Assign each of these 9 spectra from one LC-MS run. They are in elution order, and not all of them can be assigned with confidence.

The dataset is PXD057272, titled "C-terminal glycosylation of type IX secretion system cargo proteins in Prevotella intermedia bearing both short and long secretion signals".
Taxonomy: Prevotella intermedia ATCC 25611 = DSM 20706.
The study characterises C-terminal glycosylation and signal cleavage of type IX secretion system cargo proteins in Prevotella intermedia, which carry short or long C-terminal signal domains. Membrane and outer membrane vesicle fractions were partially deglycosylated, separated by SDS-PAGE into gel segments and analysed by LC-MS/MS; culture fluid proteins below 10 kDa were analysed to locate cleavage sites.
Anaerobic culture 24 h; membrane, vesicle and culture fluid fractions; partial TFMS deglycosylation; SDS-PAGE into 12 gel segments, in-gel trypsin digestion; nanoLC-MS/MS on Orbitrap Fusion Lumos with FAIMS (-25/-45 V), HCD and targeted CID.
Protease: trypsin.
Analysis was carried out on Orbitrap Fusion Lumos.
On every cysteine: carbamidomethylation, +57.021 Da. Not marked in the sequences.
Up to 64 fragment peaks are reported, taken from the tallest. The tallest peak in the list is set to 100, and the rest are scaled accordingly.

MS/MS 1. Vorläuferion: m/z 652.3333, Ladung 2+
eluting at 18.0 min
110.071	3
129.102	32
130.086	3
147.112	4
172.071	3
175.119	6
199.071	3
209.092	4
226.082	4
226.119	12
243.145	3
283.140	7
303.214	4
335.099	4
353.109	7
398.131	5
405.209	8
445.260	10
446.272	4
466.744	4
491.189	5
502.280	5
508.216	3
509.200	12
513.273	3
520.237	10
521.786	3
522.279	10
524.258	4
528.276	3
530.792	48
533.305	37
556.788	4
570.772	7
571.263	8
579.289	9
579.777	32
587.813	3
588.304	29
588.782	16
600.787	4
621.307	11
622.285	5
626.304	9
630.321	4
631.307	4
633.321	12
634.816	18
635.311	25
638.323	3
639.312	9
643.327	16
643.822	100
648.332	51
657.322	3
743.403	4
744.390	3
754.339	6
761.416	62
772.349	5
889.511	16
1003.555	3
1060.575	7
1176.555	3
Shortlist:
- ENGNKLDSE[+14.0157]RK | fairly confident, 90%
Formula: C52H90N18O21
Bonds covered: 10 of 10
Fragment assignments:
110.071	3 <unknown>
129.102	32 <y1-H2O>
130.086	3 <y1-NH3>
147.112	4 <y1>
172.071	3 <int. NG>
175.119	6 <unknown>
199.071	3 <unknown>
209.092	4 <unknown>
226.082	4 <b2-H2O>
226.119	12 <unknown>
243.145	3 <int. NK>
283.140	7 <unknown>
303.214	4 <y2>
335.099	4 <unknown>
353.109	7 <unknown>
398.131	5 <b4-NH3>
405.209	8 <unknown>
445.260	10 <y7(2+)>
446.272	4 <y3>
466.744	4 <unknown>
491.189	5 <unknown>
502.280	5 <y8(2+)>
508.216	3 <unknown>
509.200	12 <unknown>
513.273	3 <unknown>
520.237	10 <unknown>
521.786	3 <y9-H2O(2+)>
522.279	10 <y9-NH3(2+)>
524.258	4 <unknown>
528.276	3 <unknown>
530.792	48 <y9(2+)>
533.305	37 <y4>
556.788	4 <unknown>
570.772	7 <b10-NH3(2+)>
571.263	8 <unknown>
579.289	9 <unknown>
579.777	32 <unknown>
587.813	3 <y10(2+)>
588.304	29 <unknown>
588.782	16 <unknown>
600.787	4 <unknown>
621.307	11 <unknown>
622.285	5 <unknown>
626.304	9 <unknown>
630.321	4 <y5-H2O>
631.307	4 <y5-NH3>
633.321	12 <unknown>
634.816	18 <unknown>
635.311	25 <unknown>
638.323	3 <b6-H2O>
639.312	9 <b6-NH3>
643.327	16 <p-H2O(2+)>
643.822	100 <p-NH3(2+)>
648.332	51 <y5>
657.322	3 <unknown>
743.403	4 <y6-H2O>
744.390	3 <y6-NH3>
754.339	6 <b7-NH3>
761.416	62 <y6>
772.349	5 <unknown>
889.511	16 <y7>
1003.555	3 <y8>
1060.575	7 <y9>
1176.555	3 <unknown>

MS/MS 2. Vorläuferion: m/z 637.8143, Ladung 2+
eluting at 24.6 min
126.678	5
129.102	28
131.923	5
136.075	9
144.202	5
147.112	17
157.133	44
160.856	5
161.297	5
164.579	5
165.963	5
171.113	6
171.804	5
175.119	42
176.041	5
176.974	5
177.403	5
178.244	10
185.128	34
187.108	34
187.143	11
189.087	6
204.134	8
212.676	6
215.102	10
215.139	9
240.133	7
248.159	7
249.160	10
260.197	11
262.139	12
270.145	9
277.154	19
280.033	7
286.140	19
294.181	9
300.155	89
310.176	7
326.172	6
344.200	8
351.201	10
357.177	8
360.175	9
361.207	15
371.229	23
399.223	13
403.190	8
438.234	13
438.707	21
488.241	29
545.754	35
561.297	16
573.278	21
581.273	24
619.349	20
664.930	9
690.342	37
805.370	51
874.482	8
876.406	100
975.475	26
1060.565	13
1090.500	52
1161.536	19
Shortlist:
- LADVADEE[+14.0157]KDR | leaning, 70%
- LADVADEEKD[+14.0157]R | doubtful, 15%
Fragment assignments (first sequence):
126.678	5 <unknown>
129.102	28 <unknown>
131.923	5 <unknown>
136.075	9 <unknown>
144.202	5 <unknown>
147.112	17 <unknown>
157.133	44 <a2>
160.856	5 <unknown>
161.297	5 <unknown>
164.579	5 <unknown>
165.963	5 <unknown>
171.113	6 <int. VA>
171.804	5 <unknown>
175.119	42 <y1>
176.041	5 <unknown>
176.974	5 <unknown>
177.403	5 <unknown>
178.244	10 <unknown>
185.128	34 <b2>
187.108	34 <int. DV-CO>
187.143	11 <unknown>
189.087	6 <unknown>
204.134	8 <unknown>
212.676	6 <unknown>
215.102	10 <int. DV>
215.139	9 <unknown>
240.133	7 <unknown>
248.159	7 <unknown>
249.160	10 <unknown>
260.197	11 <unknown>
262.139	12 <unknown>
270.145	9 <unknown>
277.154	19 <unknown>
280.033	7 <unknown>
286.140	19 <int. ADV>
294.181	9 <unknown>
300.155	89 <b3>
310.176	7 <unknown>
326.172	6 <unknown>
344.200	8 <unknown>
351.201	10 <unknown>
357.177	8 <int. ADVA>
360.175	9 <unknown>
361.207	15 <unknown>
371.229	23 <a4>
399.223	13 <b4>
403.190	8 <y6(2+)>
438.234	13 <unknown>
438.707	21 <y7(2+)>
488.241	29 <y8(2+)>
545.754	35 <y9(2+)>
561.297	16 <y4>
573.278	21 <unknown>
581.273	24 <y10(2+)>
619.349	20 <unknown>
664.930	9 <unknown>
690.342	37 <y5>
805.370	51 <y6>
874.482	8 <unknown>
876.406	100 <y7>
975.475	26 <y8>
1060.565	13 <unknown>
1090.500	52 <y9>
1161.536	19 <y10>

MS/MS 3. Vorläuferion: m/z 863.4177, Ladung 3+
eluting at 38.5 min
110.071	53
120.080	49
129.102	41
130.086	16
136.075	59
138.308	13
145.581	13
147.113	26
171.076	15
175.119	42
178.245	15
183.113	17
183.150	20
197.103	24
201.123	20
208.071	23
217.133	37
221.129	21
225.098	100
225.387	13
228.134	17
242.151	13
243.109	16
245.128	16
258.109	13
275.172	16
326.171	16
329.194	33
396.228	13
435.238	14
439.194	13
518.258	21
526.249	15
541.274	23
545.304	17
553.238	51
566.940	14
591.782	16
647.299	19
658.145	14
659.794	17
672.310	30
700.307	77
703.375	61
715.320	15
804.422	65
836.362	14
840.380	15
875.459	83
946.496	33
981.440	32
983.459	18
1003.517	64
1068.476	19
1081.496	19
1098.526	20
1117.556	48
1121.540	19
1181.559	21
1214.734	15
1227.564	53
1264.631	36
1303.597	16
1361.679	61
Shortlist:
- AETHNFPTTVEPFNGAATGTGGE[+14.0157]IR | fairly confident, 85%
Formula: C112H170N32O39
Bonds covered: 14 of 24
Fragment assignments:
110.071	53 <immonium H>
120.080	49 <immonium F>
129.102	41 <unknown>
130.086	16 <unknown>
136.075	59 <unknown>
138.308	13 <unknown>
145.581	13 <unknown>
147.113	26 <unknown>
171.076	15 <unknown>
175.119	42 <y1>
178.245	15 <unknown>
183.113	17 <int. TV-H2O>
183.150	20 <unknown>
197.103	24 <unknown>
201.123	20 <int. TV>
208.071	23 <unknown>
217.133	37 <int. FP-CO>
221.129	21 <unknown>
225.098	100 <unknown>
225.387	13 <unknown>
228.134	17 <unknown>
242.151	13 <unknown>
243.109	16 <int. NGA>
245.128	16 <int. FP>
258.109	13 <int. GGE[+14.0157]>
275.172	16 <unknown>
326.171	16 <int. VEP>
329.194	33 <unknown>
396.228	13 <unknown>
435.238	14 <unknown>
439.194	13 <b4>
518.258	21 <unknown>
526.249	15 <unknown>
541.274	23 <unknown>
545.304	17 <y5>
553.238	51 <b5>
566.940	14 <unknown>
591.782	16 <unknown>
647.299	19 <unknown>
658.145	14 <unknown>
659.794	17 <unknown>
672.310	30 <a6>
700.307	77 <b6>
703.375	61 <y7>
715.320	15 <unknown>
804.422	65 <y8>
836.362	14 <unknown>
840.380	15 <unknown>
875.459	83 <y9>
946.496	33 <y10>
981.440	32 <b9-H2O>
983.459	18 <unknown>
1003.517	64 <y11>
1068.476	19 <unknown>
1081.496	19 <b10-NH3>
1098.526	20 <b10>
1117.556	48 <y12>
1121.540	19 <unknown>
1181.559	21 <unknown>
1214.734	15 <unknown>
1227.564	53 <b11>
1264.631	36 <y13>
1303.597	16 <unknown>
1361.679	61 <y14>

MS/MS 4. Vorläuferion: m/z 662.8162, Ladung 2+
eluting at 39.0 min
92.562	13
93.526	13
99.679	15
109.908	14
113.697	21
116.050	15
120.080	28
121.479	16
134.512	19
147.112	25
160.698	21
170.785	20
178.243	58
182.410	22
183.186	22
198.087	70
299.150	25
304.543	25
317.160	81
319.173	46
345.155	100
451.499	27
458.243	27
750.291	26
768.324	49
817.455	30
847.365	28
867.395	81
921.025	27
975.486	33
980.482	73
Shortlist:
- [+26.0157]-NGFIVYNGDGSR | tentative, 40%
Fragment assignments:
92.562	13 <unknown>
93.526	13 <unknown>
99.679	15 <unknown>
109.908	14 <unknown>
113.697	21 <unknown>
116.050	15 <unknown>
120.080	28 <immonium F>
121.479	16 <unknown>
134.512	19 <unknown>
147.112	25 <unknown>
160.698	21 <unknown>
170.785	20 <unknown>
178.243	58 <unknown>
182.410	22 <unknown>
183.186	22 <unknown>
198.087	70 <b2>
299.150	25 <unknown>
304.543	25 <unknown>
317.160	81 <a3>
319.173	46 <y3>
345.155	100 <b3>
451.499	27 <unknown>
458.243	27 <b4>
750.291	26 <unknown>
768.324	49 <y7>
817.455	30 <unknown>
847.365	28 <unknown>
867.395	81 <y8>
921.025	27 <unknown>
975.486	33 <unknown>
980.482	73 <y9>

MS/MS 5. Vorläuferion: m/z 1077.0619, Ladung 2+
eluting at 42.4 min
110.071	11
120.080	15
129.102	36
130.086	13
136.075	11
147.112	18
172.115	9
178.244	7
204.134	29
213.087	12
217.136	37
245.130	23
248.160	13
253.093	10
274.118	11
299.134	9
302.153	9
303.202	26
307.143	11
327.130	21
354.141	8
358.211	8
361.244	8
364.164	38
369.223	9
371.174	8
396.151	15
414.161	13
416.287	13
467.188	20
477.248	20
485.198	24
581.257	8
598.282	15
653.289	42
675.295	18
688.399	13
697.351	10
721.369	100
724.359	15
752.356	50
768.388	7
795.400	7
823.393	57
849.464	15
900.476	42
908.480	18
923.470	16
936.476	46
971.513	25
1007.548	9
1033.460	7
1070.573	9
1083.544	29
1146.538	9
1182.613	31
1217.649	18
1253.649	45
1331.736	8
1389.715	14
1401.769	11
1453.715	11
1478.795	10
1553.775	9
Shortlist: not identified

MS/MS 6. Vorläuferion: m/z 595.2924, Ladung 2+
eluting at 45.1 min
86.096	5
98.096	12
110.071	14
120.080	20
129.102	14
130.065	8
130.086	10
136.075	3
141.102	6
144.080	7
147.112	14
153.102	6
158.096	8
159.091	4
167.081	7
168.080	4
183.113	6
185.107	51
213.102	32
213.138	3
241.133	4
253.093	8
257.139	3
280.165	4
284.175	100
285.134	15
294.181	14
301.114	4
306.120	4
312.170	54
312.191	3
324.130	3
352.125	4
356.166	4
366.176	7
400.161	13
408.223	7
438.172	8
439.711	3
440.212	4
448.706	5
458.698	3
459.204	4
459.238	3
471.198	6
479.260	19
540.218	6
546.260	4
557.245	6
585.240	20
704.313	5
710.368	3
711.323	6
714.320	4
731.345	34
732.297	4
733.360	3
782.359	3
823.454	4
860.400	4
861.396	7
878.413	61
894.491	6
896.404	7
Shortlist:
- [+26.0157]-VWFHDANFK | leaning, 80%
Fragment assignments:
86.096	5 <unknown>
98.096	12 <a1>
110.071	14 <immonium H>
120.080	20 <immonium F>
129.102	14 <y1-H2O>
130.065	8 <unknown>
130.086	10 <y1-NH3>
136.075	3 <unknown>
141.102	6 <unknown>
144.080	7 <unknown>
147.112	14 <y1>
153.102	6 <unknown>
158.096	8 <unknown>
159.091	4 <immonium W>
167.081	7 <unknown>
168.080	4 <unknown>
183.113	6 <unknown>
185.107	51 <unknown>
213.102	32 <unknown>
213.138	3 <unknown>
241.133	4 <unknown>
253.093	8 <int. HD>
257.139	3 <int. FH-CO>
280.165	4 <unknown>
284.175	100 <a2>
285.134	15 <int. FH>
294.181	14 <y2>
301.114	4 <int. DAN>
306.120	4 <unknown>
312.170	54 <b2>
312.191	3 <unknown>
324.130	3 <int. HDA>
352.125	4 <unknown>
356.166	4 <b5(2+)>
366.176	7 <y6(2+)>
400.161	13 <int. FHD>
408.223	7 <y3>
438.172	8 <int. HDAN>
439.711	3 <y7(2+)>
440.212	4 <unknown>
448.706	5 <b7(2+)>
458.698	3 <unknown>
459.204	4 <unknown>
459.238	3 <b3>
471.198	6 <int. FHDA>
479.260	19 <y4>
540.218	6 <unknown>
546.260	4 <unknown>
557.245	6 <unknown>
585.240	20 <unknown>
704.313	5 <unknown>
710.368	3 <unknown>
711.323	6 <b5>
714.320	4 <y6-NH3>
731.345	34 <y6>
732.297	4 <unknown>
733.360	3 <unknown>
782.359	3 <b6>
823.454	4 <unknown>
860.400	4 <y7-H2O>
861.396	7 <unknown>
878.413	61 <y7>
894.491	6 <unknown>
896.404	7 <b7>

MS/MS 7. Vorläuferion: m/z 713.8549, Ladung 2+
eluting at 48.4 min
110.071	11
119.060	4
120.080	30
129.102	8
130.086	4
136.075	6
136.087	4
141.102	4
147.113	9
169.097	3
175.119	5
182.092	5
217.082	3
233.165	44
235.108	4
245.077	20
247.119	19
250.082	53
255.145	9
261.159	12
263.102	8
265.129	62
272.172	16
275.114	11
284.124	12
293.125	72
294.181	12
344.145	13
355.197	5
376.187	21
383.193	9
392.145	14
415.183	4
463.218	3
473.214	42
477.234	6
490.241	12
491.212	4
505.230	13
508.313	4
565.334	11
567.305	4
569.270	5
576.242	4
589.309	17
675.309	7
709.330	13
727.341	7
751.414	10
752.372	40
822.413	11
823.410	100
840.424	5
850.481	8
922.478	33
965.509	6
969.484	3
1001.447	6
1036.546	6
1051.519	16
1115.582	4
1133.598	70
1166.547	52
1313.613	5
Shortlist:
- LFDEVAYVW[+31.9898]PR | fairly confident, 90%
Formula: C68H95N15O19
Bonds covered: 10 of 10
Fragment assignments:
110.071	11 <unknown>
119.060	4 <unknown>
120.080	30 <immonium F>
129.102	8 <unknown>
130.086	4 <unknown>
136.075	6 <immonium Y>
136.087	4 <unknown>
141.102	4 <unknown>
147.113	9 <unknown>
169.097	3 <unknown>
175.119	5 <y1>
182.092	5 <unknown>
217.082	3 <int. DE-CO>
233.165	44 <a2>
235.108	4 <int. AY>
245.077	20 <int. DE>
247.119	19 <unknown>
250.082	53 <unknown>
255.145	9 <y2-NH3>
261.159	12 <b2>
263.102	8 <int. FD>
265.129	62 <unknown>
272.172	16 <y2>
275.114	11 <unknown>
284.124	12 <unknown>
293.125	72 <unknown>
294.181	12 <unknown>
344.145	13 <int. DEV>
355.197	5 <unknown>
376.187	21 <b3>
383.193	9 <unknown>
392.145	14 <int. FDE>
415.183	4 <int. DEVA>
463.218	3 <int. EVAY>
473.214	42 <y3-NH3>
477.234	6 <a4>
490.241	12 <y3>
491.212	4 <int. FDEV>
505.230	13 <b4>
508.313	4 <unknown>
565.334	11 <unknown>
567.305	4 <unknown>
569.270	5 <unknown>
576.242	4 <unknown>
589.309	17 <y4>
675.309	7 <unknown>
709.330	13 <unknown>
727.341	7 <unknown>
751.414	10 <unknown>
752.372	40 <y5>
822.413	11 <unknown>
823.410	100 <y6>
840.424	5 <unknown>
850.481	8 <unknown>
922.478	33 <y7>
965.509	6 <unknown>
969.484	3 <unknown>
1001.447	6 <unknown>
1036.546	6 <unknown>
1051.519	16 <y8>
1115.582	4 <unknown>
1133.598	70 <unknown>
1166.547	52 <y9>
1313.613	5 <y10>

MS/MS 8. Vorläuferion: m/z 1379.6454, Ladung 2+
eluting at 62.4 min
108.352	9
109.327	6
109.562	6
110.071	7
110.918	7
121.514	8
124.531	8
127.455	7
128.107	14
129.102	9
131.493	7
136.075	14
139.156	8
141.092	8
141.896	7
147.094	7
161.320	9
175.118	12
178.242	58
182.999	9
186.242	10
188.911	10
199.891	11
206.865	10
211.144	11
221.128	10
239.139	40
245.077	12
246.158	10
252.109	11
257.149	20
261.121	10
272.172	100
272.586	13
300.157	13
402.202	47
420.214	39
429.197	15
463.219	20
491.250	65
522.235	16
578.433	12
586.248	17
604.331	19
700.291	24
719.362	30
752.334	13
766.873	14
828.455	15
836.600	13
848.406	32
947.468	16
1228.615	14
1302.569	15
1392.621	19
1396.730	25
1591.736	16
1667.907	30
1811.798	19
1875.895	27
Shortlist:
- [+42.0106]-LTYALDEVGYSIAQTYEVNHTEEA | tentative, 40%
Fragment assignments:
108.352	9 <unknown>
109.327	6 <unknown>
109.562	6 <unknown>
110.071	7 <immonium H>
110.918	7 <unknown>
121.514	8 <unknown>
124.531	8 <unknown>
127.455	7 <unknown>
128.107	14 <a1>
129.102	9 <unknown>
131.493	7 <unknown>
136.075	14 <immonium Y>
139.156	8 <unknown>
141.092	8 <unknown>
141.896	7 <unknown>
147.094	7 <unknown>
161.320	9 <unknown>
175.118	12 <unknown>
178.242	58 <unknown>
182.999	9 <unknown>
186.242	10 <unknown>
188.911	10 <unknown>
199.891	11 <unknown>
206.865	10 <unknown>
211.144	11 <unknown>
221.128	10 <unknown>
239.139	40 <b2-H2O>
245.077	12 <int. DE>
246.158	10 <unknown>
252.109	11 <int. NH>
257.149	20 <b2>
261.121	10 <unknown>
272.172	100 <unknown>
272.586	13 <unknown>
300.157	13 <int. ALD>
402.202	47 <b3-H2O>
420.214	39 <b3>
429.197	15 <int. ALDE>
463.219	20 <int. YALD>
491.250	65 <b4>
522.235	16 <unknown>
578.433	12 <unknown>
586.248	17 <y5>
604.331	19 <b5>
700.291	24 <y6>
719.362	30 <b6>
752.334	13 <unknown>
766.873	14 <unknown>
828.455	15 <unknown>
836.600	13 <unknown>
848.406	32 <b7>
947.468	16 <b8>
1228.615	14 <unknown>
1302.569	15 <y11-H2O>
1392.621	19 <unknown>
1396.730	25 <unknown>
1591.736	16 <y14>
1667.907	30 <unknown>
1811.798	19 <y16>
1875.895	27 <unknown>

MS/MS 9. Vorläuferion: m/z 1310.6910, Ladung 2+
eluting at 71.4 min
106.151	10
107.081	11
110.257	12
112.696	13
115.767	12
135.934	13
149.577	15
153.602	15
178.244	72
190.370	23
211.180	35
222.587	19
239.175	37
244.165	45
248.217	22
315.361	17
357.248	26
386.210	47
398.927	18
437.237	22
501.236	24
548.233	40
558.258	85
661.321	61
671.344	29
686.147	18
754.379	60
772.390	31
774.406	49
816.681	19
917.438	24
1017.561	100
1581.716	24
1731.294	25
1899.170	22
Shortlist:
- [+26.0157]-IVM[+15.9949]DGLTYDDVLLIPAYSEILPK | tentative, 40%
Fragment assignments:
106.151	10 <unknown>
107.081	11 <unknown>
110.257	12 <unknown>
112.696	13 <unknown>
115.767	12 <unknown>
135.934	13 <unknown>
149.577	15 <unknown>
153.602	15 <unknown>
178.244	72 <unknown>
190.370	23 <unknown>
211.180	35 <a2>
222.587	19 <unknown>
239.175	37 <b2>
244.165	45 <y2>
248.217	22 <unknown>
315.361	17 <unknown>
357.248	26 <y3>
386.210	47 <b3>
398.927	18 <unknown>
437.237	22 <b4-CH4SO>
501.236	24 <b4>
548.233	40 <int. PAYSE>
558.258	85 <b5>
661.321	61 <int. PAYSEI>
671.344	29 <b6>
686.147	18 <unknown>
754.379	60 <b7-H2O>
772.390	31 <b7>
774.406	49 <unknown>
816.681	19 <unknown>
917.438	24 <b8-H2O>
1017.561	100 <y9>
1581.716	24 <unknown>
1731.294	25 <unknown>
1899.170	22 <unknown>